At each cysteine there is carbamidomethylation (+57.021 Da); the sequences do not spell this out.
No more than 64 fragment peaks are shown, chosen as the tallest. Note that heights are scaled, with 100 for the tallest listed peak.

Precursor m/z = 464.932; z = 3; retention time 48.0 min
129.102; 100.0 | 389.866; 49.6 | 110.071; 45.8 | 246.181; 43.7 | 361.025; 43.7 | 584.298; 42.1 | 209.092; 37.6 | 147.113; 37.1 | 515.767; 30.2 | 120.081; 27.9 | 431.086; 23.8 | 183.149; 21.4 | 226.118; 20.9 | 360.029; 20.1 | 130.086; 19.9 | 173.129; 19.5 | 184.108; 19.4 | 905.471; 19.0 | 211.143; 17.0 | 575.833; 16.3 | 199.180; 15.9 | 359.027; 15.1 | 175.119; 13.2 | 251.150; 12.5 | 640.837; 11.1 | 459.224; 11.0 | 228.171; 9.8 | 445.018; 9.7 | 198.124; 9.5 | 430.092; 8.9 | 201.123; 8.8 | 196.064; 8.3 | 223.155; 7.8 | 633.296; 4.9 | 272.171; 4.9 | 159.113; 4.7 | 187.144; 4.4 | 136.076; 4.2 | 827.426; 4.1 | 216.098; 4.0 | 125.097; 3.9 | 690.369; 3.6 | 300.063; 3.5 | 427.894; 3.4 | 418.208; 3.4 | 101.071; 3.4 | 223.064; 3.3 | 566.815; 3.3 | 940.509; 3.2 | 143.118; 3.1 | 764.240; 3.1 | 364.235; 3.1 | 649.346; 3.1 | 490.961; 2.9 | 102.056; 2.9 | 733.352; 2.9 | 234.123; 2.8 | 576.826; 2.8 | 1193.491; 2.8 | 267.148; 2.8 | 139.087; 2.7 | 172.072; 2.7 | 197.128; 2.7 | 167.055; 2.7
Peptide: NKPILHTDLDVK (0.99)
Monoisotopic mass: 1391.7773 Da
Share of listed intensity explained: 34%
Cleavages seen: 6 of 11
Protein match: CCR4-NOT transcription complex subunit 1 (Cnot1, Q6ZQ08)
Location: 1206-1217
Observed mass: 1391.774 Da
Annotation: 129.102 -> y1-H2O; 110.071 -> immonium H; 246.181 -> y2; 147.113 -> y1; 226.118 -> b2-NH3; 130.086 -> y1-NH3; 575.833 -> y10^2; 228.171 -> y2-H2O; 827.426 -> y7; 690.369 -> y6; 566.815 -> y10-H2O^2; 940.509 -> y8; 364.235 -> internal ILH

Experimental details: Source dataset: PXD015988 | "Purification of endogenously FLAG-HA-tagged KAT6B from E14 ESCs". Organism(s): Mus musculus. Recorded for this sample: strain: E14 embryonic stem cells; material: nuclear extract; genotype: endogenous N-terminal FLAG-HA-tagged Kat6b; treatment: FLAG affinity purification, bait KAT6B; extract: anti-FLAG pull-down eluate, in-gel trypsin digest. Enzyme used for proteolysis: trypsin. Recorded with HCD fragmentation (instrument: Orbitrap Fusion Lumos).